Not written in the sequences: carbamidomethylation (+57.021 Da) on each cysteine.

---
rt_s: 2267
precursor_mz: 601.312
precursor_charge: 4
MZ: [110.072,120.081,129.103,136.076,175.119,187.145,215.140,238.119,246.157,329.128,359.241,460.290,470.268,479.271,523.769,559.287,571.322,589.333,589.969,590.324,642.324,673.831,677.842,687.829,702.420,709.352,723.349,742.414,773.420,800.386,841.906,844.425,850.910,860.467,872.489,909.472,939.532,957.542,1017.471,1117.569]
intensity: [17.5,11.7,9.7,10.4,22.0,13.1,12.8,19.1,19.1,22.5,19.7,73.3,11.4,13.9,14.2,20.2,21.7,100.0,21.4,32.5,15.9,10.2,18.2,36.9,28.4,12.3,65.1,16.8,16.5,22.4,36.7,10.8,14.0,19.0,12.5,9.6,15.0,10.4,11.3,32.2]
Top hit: LLDHSELTHAPCAPGTLETLAR (secure)
Modified residues: only the fixed ones
Elemental formula: C103H168N30O34S
Theoretical neutral mass: 2401.2060 Da
Intensity explained: 72%
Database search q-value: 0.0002
Precursor neutral mass: 2401.219 Da
Residues whose order the peaks leave open: L1-T8, P11-C12, P14-G15
Fragment ions: 110.072 = immonium H, 175.119 = y1, 187.145 = int(LT-CO), 215.140 = int(LT), 246.157 = y2, 329.128 = int(APC), 359.241 = y3, 460.290 = y4, 470.268 = y9-H2O++, 479.271 = y9++, 523.769 = b9++, 559.287 = b10++, 571.322 = y5-H2O, 589.333 = y5, 687.829 = b12++, 702.420 = y6, 723.349 = b13++, 800.386 = b15++, 841.906 = b16-H2O++, 850.910 = b16++, 909.472 = b8, 939.532 = y9-H2O, 957.542 = y9, 1117.569 = b10

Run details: Digested with trypsin. Acquisition: HCD on Orbitrap Fusion Lumos.